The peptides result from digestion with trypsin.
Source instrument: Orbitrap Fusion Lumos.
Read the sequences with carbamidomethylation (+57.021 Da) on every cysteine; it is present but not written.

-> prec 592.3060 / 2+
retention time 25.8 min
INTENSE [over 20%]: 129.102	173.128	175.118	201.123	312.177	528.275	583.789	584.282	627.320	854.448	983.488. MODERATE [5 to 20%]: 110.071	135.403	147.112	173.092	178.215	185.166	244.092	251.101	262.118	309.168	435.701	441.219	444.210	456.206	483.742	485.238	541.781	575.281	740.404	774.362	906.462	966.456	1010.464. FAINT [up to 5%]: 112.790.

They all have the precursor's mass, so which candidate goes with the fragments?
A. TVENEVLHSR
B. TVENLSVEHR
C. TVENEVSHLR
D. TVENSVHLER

The answer is B. b and y ions that find a matching peak: 7 for A, 10 for B, 7 for C and 7 for D.

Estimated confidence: 0.99
Peak annotations:
110.071,imm H
173.128,a2
175.118,y1
201.123,b2
244.092,int EN
312.177,y2
441.219,y3
444.210,b4
541.781,y9²⁺
583.789,precursor-NH3²⁺
627.320,y5
740.404,y6
854.448,y7
966.456,y8-NH3
983.488,y8